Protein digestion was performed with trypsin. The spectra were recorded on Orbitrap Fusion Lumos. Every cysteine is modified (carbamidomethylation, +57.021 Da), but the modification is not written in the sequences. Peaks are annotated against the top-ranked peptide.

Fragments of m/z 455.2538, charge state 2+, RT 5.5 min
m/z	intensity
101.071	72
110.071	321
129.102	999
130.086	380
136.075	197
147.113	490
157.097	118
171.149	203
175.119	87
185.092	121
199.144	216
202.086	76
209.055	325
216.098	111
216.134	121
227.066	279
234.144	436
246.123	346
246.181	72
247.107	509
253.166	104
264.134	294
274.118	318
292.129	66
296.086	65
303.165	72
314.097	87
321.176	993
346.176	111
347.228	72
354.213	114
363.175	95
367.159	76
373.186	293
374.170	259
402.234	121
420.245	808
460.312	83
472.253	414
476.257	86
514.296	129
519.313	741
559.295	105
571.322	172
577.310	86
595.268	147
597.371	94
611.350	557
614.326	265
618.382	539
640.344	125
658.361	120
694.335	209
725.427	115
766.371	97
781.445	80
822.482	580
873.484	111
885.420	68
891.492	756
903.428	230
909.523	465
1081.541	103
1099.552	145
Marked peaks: 147.113 y1; 234.144 y2; 321.176 y3; 420.245 y4; 519.313 y5; 618.382 y6; 781.445 y7; 292.129 b2; 129.102 y1-H2O; 130.086 y1-NH3; 216.134 y2-H2O; 303.165 y3-H2O; 402.234 y4-H2O; 274.118 b2-H2O; 373.186 b3-H2O; 374.170 b3-NH3; 472.253 b4-H2O; 571.322 b5-H2O; 658.361 b6-H2O; 101.071 a1; 264.134 a2; 171.149 int VV-CO; 199.144 int VV; 136.075 immonium Y
ID: QYVVVSSK
Probability: 0.99
Calculated monoisotopic mass: 908.4967 Da | Precursor mass error: -4.0 ppm | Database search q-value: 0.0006 | Measured neutral mass: 908.493 Da | Order not fixed by the main ion series: none